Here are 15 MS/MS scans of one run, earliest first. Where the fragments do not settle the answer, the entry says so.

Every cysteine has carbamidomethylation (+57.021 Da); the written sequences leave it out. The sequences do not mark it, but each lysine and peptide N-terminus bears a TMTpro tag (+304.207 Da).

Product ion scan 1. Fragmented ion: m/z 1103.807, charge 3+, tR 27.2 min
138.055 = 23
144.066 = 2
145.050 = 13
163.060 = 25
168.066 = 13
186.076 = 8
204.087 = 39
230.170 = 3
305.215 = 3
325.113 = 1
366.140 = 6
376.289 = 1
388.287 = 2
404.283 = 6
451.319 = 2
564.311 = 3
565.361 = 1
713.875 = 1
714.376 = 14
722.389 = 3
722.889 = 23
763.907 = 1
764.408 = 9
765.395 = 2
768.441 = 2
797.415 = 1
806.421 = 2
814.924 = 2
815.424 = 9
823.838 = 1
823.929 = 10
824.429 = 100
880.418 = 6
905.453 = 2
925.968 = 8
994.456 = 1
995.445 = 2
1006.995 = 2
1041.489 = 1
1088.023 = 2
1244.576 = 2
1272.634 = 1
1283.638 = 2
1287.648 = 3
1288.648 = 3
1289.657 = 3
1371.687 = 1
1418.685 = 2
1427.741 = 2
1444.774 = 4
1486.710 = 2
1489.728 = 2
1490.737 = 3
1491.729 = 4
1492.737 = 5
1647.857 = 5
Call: VCSNDN(HexNAc2Hex9)K, 0.90
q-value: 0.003
Protein: SPARC (SPARC, P09486)
Precursor neutral mass: 3308.399 Da
Annotated peaks:
824.429: Y1^2
204.087: ox HexNAc
138.055: ox HexNAc fragment
722.889: Y0^2
168.066: ox HexNAc-2H2O
186.076: ox HexNAc-H2O
925.968: Y2^2
404.283: b1
880.418: b5
366.140: ox HexHexNAc
1647.857: Y1
1444.774: Y0
305.215: cleaved tag
564.311: b2
451.319: y1
1006.995: Y3^2
144.066: ox HexNAc fragment
765.395: b4
1088.023: Y4^2
565.361: y2
1041.489: y6
994.456: b6
376.289: a1

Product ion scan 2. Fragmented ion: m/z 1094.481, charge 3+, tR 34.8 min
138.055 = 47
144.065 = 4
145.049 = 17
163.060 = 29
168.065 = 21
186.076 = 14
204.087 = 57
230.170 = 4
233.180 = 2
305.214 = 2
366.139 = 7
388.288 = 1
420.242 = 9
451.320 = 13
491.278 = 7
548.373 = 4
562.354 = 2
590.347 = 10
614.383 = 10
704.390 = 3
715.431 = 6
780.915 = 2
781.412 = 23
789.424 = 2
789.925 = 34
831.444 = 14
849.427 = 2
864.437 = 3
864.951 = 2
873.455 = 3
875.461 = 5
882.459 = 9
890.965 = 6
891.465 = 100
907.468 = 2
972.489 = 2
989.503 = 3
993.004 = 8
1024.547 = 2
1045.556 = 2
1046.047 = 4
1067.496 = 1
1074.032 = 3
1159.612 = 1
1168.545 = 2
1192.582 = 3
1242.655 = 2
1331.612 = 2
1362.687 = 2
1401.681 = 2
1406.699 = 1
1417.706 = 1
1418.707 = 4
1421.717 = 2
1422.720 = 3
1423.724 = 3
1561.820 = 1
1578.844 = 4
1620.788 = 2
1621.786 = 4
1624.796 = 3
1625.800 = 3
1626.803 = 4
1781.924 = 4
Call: DAVN(HexNAc2Hex8)CTYK, 0.90
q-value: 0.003
Protein: Integrin beta-3 (ITGB3, P05106)
Precursor neutral mass: 3280.421 Da
Annotated peaks:
891.465: Y1^2
204.087: ox HexNAc
138.055: ox HexNAc fragment
789.925: Y0^2
168.065: ox HexNAc-2H2O
186.076: ox HexNAc-H2O
451.320: y1
590.347: b3
614.383: y2
420.242: b1
993.004: Y2^2
491.278: b2
366.139: ox HexHexNAc
715.431: y3
875.461: y4
1578.844: Y0
144.065: ox HexNAc fragment
1781.924: Y1
989.503: y5
704.390: b4
1074.032: Y3^2
305.214: cleaved tag
562.354: a3
1159.612: y7

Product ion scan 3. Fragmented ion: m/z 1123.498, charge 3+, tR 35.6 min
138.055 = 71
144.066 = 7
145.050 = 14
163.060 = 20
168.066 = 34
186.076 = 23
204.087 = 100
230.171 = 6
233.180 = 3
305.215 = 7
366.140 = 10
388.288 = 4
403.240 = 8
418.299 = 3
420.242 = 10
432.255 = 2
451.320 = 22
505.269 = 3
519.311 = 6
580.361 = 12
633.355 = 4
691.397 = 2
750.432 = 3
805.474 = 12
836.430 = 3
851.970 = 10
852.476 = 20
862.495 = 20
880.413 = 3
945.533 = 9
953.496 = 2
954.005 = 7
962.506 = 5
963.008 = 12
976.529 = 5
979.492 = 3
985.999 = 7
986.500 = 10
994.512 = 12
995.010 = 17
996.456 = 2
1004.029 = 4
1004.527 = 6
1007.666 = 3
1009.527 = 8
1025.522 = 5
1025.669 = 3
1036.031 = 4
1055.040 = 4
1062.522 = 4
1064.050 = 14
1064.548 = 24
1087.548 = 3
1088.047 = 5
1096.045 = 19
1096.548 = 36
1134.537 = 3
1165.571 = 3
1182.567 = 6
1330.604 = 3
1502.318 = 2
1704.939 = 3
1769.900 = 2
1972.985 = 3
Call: DVN(HexNAc2Hex6)CSVM(ox)GPQEK picked at isotope +2, 0.90
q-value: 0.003
Protein: Dipeptidyl peptidase 1 (CTSC, P53634)
Precursor neutral mass: 3367.472 Da (M+2 peak)
Annotated peaks:
204.087: ox HexNAc
138.055: ox HexNAc fragment
1096.548: Y1^2+i
168.066: ox HexNAc-2H2O
186.076: ox HexNAc-H2O
451.320: y1
862.495: y5
1096.045: Y1^2
995.010: Y0^2+i
580.361: y2
994.512: Y0^2
805.474: y4
366.140: ox HexHexNAc
420.242: b1
945.533: y6-CH4SO
1009.527: y6
403.240: y4^2
144.066: ox HexNAc fragment
305.215: cleaved tag
519.311: b2
1062.522: b7-CH4SO
633.355: b3
505.269: y6^2
880.413: b5
979.492: b6
691.397: y3-NH3

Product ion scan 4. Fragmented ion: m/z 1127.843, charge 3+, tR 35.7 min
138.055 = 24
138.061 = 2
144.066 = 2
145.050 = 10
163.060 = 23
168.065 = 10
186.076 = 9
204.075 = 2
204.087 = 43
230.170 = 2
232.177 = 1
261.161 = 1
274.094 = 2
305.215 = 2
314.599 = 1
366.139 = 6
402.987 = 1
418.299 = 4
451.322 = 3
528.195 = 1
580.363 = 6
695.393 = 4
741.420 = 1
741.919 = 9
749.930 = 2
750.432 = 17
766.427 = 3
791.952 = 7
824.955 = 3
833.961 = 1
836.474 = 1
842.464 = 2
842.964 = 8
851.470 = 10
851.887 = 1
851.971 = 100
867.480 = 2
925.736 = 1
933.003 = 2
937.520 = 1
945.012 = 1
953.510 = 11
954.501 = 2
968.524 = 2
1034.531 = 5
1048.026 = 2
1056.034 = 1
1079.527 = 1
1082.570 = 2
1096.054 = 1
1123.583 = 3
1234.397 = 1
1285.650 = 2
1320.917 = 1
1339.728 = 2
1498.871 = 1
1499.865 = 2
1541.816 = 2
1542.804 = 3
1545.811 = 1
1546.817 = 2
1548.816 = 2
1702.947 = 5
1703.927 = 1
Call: INTTADEK with an N-glycan of about 1882 Da, composition not settled, 0.90
Precursor neutral mass: 3380.507 Da
Annotated peaks:
851.971: Y1^2
204.087: ox HexNAc
138.055: ox HexNAc fragment
750.432: Y0^2
953.510: Y2^2
168.065: ox HexNAc-2H2O
186.076: ox HexNAc-H2O
366.139: ox HexHexNAc
580.363: y2
1034.531: Y3^2
1702.947: Y1
418.299: b1
695.393: y3
766.427: y4
451.322: y1
968.524: y6
1082.570: y7
144.066: ox HexNAc fragment
1499.865: Y0
305.215: cleaved tag
867.480: y5
274.094: ox NeuAc-H2O
528.195: ox Hex2HexNAc

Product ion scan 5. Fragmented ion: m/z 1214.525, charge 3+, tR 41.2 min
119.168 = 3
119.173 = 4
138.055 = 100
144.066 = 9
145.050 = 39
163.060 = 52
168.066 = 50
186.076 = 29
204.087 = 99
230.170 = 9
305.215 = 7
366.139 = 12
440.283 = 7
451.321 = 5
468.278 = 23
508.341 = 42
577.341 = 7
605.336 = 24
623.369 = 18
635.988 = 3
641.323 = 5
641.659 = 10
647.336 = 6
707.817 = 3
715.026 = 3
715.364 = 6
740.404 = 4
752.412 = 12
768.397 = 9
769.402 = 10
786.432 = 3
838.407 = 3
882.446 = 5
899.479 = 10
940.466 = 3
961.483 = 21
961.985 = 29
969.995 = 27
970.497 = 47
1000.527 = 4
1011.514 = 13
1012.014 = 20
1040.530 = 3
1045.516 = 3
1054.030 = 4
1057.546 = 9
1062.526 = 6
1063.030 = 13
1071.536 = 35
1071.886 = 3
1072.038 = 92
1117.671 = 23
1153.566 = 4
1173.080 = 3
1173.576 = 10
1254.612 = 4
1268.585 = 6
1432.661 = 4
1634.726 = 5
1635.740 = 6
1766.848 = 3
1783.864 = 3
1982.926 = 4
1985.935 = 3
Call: YHYN(HexNAc2Hex8)GTFEDGK, 0.90
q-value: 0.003
Protein: Peptidyl-prolyl cis-trans isomerase FKBP10 (FKBP10, Q96AY3)
Precursor neutral mass: 3640.553 Da
Annotated peaks:
138.055: ox HexNAc fragment
204.087: ox HexNAc
168.066: ox HexNAc-2H2O
970.497: Y0^2+i
508.341: y2
1071.536: Y1^2
186.076: ox HexNAc-H2O
969.995: Y0^2
605.336: b2
468.278: b1
623.369: y3
752.412: y4
366.139: ox HexHexNAc
899.479: y5
768.397: b3
144.066: ox HexNAc fragment
1057.546: y7
305.215: cleaved tag
440.283: a1
577.341: a2
882.446: b4
451.321: y1
740.404: a3
1000.527: y6
1173.080: Y2^2
707.817: b9-NH3^2

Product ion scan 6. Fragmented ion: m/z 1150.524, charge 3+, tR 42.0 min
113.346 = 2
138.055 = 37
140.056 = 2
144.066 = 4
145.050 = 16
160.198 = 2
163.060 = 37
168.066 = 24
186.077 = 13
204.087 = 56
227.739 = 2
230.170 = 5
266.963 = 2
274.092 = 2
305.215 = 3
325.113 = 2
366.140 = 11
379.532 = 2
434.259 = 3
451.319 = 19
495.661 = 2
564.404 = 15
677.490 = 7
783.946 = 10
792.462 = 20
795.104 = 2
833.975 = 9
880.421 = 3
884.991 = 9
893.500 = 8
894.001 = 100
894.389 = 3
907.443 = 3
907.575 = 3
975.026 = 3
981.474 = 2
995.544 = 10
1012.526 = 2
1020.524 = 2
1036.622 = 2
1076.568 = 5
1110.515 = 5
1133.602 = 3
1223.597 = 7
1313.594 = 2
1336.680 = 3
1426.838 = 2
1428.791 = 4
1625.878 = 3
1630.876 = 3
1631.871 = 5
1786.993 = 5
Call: EN(HexNAc2Hex9)ETEIIK picked at isotope +1, 0.90
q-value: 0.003
Precursor neutral mass: 3448.550 Da (M+1 peak)
Annotated peaks:
894.001: Y1^2
204.087: ox HexNAc
138.055: ox HexNAc fragment
168.066: ox HexNAc-2H2O
792.462: Y0^2
451.319: y1
564.404: y2
186.077: ox HexNAc-H2O
366.140: ox HexHexNAc
995.544: Y2^2
677.490: y3
1076.568: Y3^2
1786.993: Y1
144.066: ox HexNAc fragment
907.575: y5
1133.602: b7
305.215: cleaved tag
434.259: b1
907.443: b5
1036.622: y6
1020.524: b6

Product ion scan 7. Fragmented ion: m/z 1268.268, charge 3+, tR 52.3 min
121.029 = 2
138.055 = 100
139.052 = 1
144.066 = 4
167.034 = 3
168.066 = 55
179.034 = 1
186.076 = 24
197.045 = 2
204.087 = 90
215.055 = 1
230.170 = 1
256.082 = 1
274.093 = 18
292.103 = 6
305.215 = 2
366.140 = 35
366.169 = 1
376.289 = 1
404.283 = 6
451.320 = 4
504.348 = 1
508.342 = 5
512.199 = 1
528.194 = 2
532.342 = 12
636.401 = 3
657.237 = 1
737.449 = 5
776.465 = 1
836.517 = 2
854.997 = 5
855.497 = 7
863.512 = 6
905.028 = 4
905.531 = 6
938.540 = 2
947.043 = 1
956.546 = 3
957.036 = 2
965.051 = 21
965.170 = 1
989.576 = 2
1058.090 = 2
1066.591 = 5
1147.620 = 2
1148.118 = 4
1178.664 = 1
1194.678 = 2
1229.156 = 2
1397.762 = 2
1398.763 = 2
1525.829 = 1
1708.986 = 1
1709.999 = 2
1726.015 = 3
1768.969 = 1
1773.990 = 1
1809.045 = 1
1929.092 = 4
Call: VQPFNVTQGK with an N-glycan of about 2077 Da, composition not settled, 0.90
Precursor neutral mass: 3801.782 Da
Annotated peaks:
138.055: ox HexNAc fragment
204.087: ox HexNAc
168.066: ox HexNAc-2H2O
366.140: ox HexHexNAc
186.076: ox HexNAc-H2O
965.051: Y1^2
532.342: b2
404.283: b1
863.512: Y0^2
737.449: y4
508.342: y2
1066.591: Y2^2
1929.092: Y1
144.066: ox HexNAc fragment
1148.118: Y3^2+i
451.320: y1
1726.015: Y0
636.401: y3
305.215: cleaved tag
528.194: ox Hex2HexNAc
1147.620: Y3^2
989.576: b6
836.517: y5
1194.678: y8
504.348: a2
376.289: a1
512.199: ox HexHexNAcFuc
776.465: b4

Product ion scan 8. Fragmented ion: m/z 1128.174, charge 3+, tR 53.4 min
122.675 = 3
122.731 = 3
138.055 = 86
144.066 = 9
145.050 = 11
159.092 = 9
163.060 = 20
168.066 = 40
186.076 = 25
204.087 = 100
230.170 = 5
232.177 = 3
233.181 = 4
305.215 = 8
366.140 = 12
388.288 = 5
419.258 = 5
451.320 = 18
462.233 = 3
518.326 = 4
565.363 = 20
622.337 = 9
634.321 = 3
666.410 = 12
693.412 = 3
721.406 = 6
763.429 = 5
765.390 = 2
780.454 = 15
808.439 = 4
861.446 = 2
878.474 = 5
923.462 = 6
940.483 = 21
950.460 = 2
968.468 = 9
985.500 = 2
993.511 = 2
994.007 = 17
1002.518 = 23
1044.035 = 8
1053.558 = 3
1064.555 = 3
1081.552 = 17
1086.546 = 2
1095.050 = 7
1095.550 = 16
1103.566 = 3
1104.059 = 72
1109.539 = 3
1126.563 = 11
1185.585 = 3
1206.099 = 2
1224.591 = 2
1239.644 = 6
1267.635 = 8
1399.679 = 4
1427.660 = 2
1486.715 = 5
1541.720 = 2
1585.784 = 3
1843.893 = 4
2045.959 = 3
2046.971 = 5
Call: N(HexNAc2Hex6)VSCLWCNTNK, 0.90
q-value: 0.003
Protein: Pituitary tumor-transforming gene 1 protein-interacting protein (PTTG1IP, P53801)
Precursor neutral mass: 3381.500 Da
Annotated peaks:
204.087: ox HexNAc
138.055: ox HexNAc fragment
1104.059: Y1^2
168.066: ox HexNAc-2H2O
186.076: ox HexNAc-H2O
1002.518: Y0^2
940.483: y5
565.363: y2
451.320: y1
780.454: y4
666.410: y3
366.140: ox HexHexNAc
1126.563: y6
159.092: imm(W)
144.066: ox HexNAc fragment
305.215: cleaved tag
1239.644: y7
923.462: y5-NH3
878.474: b5
1486.715: y9
763.429: y4-NH3
419.258: b1
518.326: b2
1399.679: y8
1064.555: b6
1109.539: y6-NH3
1585.784: y10
462.233: y5-NH3^2
765.390: b4
861.446: b5-NH3
1224.591: b7

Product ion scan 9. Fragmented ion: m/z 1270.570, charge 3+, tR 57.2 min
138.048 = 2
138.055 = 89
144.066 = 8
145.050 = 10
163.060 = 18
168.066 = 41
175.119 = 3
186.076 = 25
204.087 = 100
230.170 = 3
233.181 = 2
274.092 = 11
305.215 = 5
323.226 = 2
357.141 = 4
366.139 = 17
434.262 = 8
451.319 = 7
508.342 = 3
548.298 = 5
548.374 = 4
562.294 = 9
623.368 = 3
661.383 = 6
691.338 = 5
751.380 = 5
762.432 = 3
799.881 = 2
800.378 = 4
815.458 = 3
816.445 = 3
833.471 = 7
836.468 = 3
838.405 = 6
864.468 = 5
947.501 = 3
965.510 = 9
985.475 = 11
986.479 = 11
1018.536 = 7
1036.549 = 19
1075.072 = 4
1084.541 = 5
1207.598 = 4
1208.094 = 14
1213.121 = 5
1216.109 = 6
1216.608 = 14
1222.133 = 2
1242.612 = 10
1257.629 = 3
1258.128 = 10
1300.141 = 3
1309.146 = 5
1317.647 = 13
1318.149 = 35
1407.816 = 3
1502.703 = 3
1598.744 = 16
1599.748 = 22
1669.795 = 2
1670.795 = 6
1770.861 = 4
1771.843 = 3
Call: ENLTAPGSDSAVFFEQGTTR plus an N-glycan near 1378 Da; its composition is open, 0.90
Precursor neutral mass: 3808.688 Da
Annotated peaks:
204.087: ox HexNAc
138.055: ox HexNAc fragment
168.066: ox HexNAc-2H2O
1318.149: Y1^2+i
186.076: ox HexNAc-H2O
1599.748: y15+i
366.139: ox HexHexNAc
1598.744: y15
1216.608: Y0^2+i
1317.647: Y1^2
986.479: y8+i
985.475: y8
1242.612: y11
562.294: y5
144.066: ox HexNAc fragment
434.262: b1
833.471: b5
1216.109: Y0^2
661.383: b3
838.405: y7
691.338: y6
548.298: b2
305.215: cleaved tag
1084.541: y9
800.378: y15^2+i
357.141: internal-PGSD
175.119: y1
762.432: b4
816.445: b5-NH3
815.458: b5-H2O
1669.795: y16
799.881: y15^2

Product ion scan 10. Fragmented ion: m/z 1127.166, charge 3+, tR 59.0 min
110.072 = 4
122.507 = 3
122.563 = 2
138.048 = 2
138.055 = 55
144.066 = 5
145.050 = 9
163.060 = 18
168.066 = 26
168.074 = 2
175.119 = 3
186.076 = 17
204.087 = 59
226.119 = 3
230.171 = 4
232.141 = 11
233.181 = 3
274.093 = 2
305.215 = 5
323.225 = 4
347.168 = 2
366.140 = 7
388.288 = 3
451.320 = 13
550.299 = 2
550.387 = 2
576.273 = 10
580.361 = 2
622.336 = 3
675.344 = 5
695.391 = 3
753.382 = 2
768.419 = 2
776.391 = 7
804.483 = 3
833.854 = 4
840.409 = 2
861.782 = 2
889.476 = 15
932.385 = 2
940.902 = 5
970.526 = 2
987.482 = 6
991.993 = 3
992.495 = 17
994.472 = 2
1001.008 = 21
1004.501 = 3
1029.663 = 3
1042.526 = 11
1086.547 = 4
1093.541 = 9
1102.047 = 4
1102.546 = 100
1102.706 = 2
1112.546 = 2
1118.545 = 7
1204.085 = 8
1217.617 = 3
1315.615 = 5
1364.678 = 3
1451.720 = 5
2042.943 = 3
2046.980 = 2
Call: N(HexNAc2Hex6)MSFVNDLTVTQDGR, 0.90
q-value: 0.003
Protein: Adipocyte plasma membrane-associated protein (APMAP, Q9HDC9)
Precursor neutral mass: 3378.476 Da
Annotated peaks:
1102.546: Y1^2
204.087: ox HexNAc
138.055: ox HexNAc fragment
168.066: ox HexNAc-2H2O
1001.008: Y0^2
186.076: ox HexNAc-H2O
889.476: y8
232.141: y2
576.273: y5
1204.085: Y2^2
776.391: y7
1118.545: y10
366.140: ox HexHexNAc
987.482: y9-NH3
305.215: cleaved tag
144.066: ox HexNAc fragment
675.344: y6
1451.720: y13
1004.501: y9
1217.617: y11
175.119: y1
1364.678: y12
550.299: b2
347.168: y3
1112.546: b7

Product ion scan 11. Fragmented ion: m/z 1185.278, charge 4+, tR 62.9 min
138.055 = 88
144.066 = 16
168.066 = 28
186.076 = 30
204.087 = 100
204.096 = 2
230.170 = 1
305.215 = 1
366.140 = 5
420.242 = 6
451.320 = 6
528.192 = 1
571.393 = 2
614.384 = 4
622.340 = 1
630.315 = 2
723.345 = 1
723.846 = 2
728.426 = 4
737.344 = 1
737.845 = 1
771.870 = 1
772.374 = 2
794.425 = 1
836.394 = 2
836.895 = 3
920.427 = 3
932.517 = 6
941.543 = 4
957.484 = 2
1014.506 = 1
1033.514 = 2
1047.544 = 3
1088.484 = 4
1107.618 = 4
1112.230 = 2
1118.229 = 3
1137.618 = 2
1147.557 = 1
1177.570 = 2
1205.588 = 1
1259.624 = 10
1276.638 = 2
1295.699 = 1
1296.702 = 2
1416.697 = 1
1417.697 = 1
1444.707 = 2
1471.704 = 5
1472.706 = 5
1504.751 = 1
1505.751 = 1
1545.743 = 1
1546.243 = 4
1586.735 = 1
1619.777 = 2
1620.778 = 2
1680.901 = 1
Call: not identified
Precursor neutral mass: 4737.083 Da

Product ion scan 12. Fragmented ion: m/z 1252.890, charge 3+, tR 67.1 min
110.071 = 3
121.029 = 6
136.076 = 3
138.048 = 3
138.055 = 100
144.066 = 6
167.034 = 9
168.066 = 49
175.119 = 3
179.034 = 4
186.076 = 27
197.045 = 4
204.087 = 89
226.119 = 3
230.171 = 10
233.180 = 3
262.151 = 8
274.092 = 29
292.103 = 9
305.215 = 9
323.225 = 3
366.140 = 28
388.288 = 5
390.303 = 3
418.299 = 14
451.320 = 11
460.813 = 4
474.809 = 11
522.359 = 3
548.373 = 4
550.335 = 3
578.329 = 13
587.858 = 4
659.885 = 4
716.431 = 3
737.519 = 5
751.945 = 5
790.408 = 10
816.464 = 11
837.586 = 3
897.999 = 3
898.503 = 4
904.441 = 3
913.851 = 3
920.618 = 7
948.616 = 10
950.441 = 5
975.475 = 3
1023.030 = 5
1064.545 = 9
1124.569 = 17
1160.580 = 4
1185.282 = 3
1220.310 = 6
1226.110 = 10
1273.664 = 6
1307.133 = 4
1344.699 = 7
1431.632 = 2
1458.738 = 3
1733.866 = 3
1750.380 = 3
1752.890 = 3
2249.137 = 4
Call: LCPDCPLLAPLN(HexNAc3Hex5NeuAc1)DSR picked at isotope +1, 0.90
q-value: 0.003
Protein: Alpha-2-HS-glycoprotein (AHSG, P12763)
Precursor neutral mass: 3755.648 Da (M+1 peak)
Annotated peaks:
138.055: ox HexNAc fragment
204.087: ox HexNAc
168.066: ox HexNAc-2H2O
274.092: ox NeuAc-H2O
366.140: ox HexHexNAc
186.076: ox HexNAc-H2O
1124.569: Y1^2
418.299: b1
578.329: b2
1226.110: Y2^2
790.408: b4
292.103: ox NeuAc
305.215: cleaved tag
262.151: y2
1344.699: b9
144.066: ox HexNAc fragment
1273.664: b8
950.441: b5
1023.030: Y0^2
1307.133: Y3^2
1160.580: b7
390.303: a1
175.119: y1
550.335: a2

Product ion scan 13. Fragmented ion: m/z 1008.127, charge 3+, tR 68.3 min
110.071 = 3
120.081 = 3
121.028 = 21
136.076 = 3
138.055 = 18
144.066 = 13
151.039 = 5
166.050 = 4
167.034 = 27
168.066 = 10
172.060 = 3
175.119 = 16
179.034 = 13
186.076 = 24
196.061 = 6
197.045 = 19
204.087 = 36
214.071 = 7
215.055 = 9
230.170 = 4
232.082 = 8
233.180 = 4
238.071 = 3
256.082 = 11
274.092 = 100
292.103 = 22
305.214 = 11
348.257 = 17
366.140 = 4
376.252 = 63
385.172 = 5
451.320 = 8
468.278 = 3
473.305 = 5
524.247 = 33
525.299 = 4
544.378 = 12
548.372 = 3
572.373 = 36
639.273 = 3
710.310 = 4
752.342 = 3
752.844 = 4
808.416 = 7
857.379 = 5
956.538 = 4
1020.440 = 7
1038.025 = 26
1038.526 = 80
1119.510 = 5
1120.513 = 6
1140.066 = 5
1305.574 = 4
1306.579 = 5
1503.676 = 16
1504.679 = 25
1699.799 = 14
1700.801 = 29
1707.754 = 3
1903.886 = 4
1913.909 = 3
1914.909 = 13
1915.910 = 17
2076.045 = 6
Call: APVPTGEVYFADSFDR with O-linked sugar of composition HexNAc1Hex1NeuAc2 (+947.323 Da) (unlocalised), 0.90
Precursor neutral mass: 3021.359 Da
Annotated peaks:
274.092: ox NeuAc-H2O
376.252: b1
572.373: b3
204.087: ox HexNAc
524.247: y4
1700.801: y15+i
1038.025: Y0^2
1504.679: y13+i
186.076: ox HexNAc-H2O
292.103: ox NeuAc
138.055: ox HexNAc fragment
348.257: a1
175.119: y1
1503.676: y13
1699.799: y15
144.066: ox HexNAc fragment
544.378: a3
305.214: cleaved tag
168.066: ox HexNAc-2H2O
1020.440: y8
1120.513: y9+i
1119.510: y9
857.379: y7
1306.579: y11+i
473.305: b2
385.172: internal-PTGE
366.140: ox HexHexNAc
956.538: b7
710.310: y6
1305.574: y11
752.844: y13^2+i
120.081: imm(F)
639.273: y5
136.076: imm(Y)
752.342: y13^2

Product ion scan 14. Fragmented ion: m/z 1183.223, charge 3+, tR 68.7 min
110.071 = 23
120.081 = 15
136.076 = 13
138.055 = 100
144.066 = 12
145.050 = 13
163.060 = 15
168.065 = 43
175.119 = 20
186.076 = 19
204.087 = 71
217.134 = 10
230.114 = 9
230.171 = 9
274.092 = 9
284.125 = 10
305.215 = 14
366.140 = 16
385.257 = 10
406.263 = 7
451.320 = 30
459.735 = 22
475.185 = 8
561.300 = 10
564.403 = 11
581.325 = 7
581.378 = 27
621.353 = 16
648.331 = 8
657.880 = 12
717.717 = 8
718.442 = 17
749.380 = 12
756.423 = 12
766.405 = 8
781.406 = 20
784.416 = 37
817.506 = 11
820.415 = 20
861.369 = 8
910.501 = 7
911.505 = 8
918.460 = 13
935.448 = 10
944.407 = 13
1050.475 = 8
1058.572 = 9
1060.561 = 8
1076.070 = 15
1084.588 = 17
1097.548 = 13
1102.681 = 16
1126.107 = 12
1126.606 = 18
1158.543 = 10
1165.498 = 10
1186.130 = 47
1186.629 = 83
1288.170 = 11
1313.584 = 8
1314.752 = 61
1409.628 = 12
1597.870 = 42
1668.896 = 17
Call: FEAEHISN(HexNAc2Hex6)YTALLLSR picked at isotope +1, 0.90
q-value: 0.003
Protein: Semaphorin-4B (SEMA4B, Q9NPR2)
Precursor neutral mass: 3546.647 Da (M+1 peak)
Annotated peaks:
138.055: ox HexNAc fragment
1186.629: Y1^2+i
204.087: ox HexNAc
1186.130: Y1^2
168.065: ox HexNAc-2H2O
110.071: imm(H)
459.735: b5^2
175.119: y1
781.406: b4
186.076: ox HexNAc-H2O
1084.588: Y0^2
366.140: ox HexHexNAc
120.081: imm(F)
305.215: cleaved tag
136.076: imm(Y)
918.460: b5
144.066: ox HexNAc fragment
581.325: b2

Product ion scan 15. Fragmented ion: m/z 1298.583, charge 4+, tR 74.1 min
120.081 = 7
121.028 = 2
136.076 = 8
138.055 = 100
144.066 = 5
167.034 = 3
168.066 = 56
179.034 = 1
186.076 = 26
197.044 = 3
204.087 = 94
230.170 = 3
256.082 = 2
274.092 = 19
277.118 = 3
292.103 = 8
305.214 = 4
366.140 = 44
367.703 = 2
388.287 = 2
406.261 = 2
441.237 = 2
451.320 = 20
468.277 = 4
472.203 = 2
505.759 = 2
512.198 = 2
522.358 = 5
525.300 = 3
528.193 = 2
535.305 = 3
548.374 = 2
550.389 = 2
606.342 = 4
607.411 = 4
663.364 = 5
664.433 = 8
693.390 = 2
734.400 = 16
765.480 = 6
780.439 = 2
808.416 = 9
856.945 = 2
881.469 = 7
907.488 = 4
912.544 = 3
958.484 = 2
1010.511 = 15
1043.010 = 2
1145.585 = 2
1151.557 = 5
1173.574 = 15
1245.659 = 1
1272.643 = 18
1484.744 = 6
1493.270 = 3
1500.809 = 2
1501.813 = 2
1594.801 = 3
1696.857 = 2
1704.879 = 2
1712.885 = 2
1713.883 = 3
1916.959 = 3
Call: no confident match
Precursor neutral mass: 5190.303 Da

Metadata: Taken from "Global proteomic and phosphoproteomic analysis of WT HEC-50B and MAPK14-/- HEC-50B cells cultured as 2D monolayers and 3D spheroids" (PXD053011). The sample was obtained from Homo sapiens. The study asks how 3D spheroid culture, which mimics malignant peritoneal effusion, changes the proteome and phosphoproteome of high grade endometrial carcinoma cells, and whether the kinase MAPK14 (p38a) is needed for these changes. Wild type and MAPK14 knockout HEC-50B cells were grown as 2D monolayers or 3D spheroids for 12 days in biological triplicate, then TMTpro 16plex labelled and pooled. These runs are the phosphopeptide-enriched fractions of the pooled plex. Conditions of this sample: strain: HEC-50B; material: cells; time: 12 days culture; extract: phosphopeptides (Fe-NTA enrichment); mixed conditions: wild type and MAPK14 knockout, 2D monolayer and 3D spheroid; fraction: 3. The proteins had been digested by trypsin. For these measurements the instrument was Orbitrap Exploris 480 and fragmentation was done by HCD.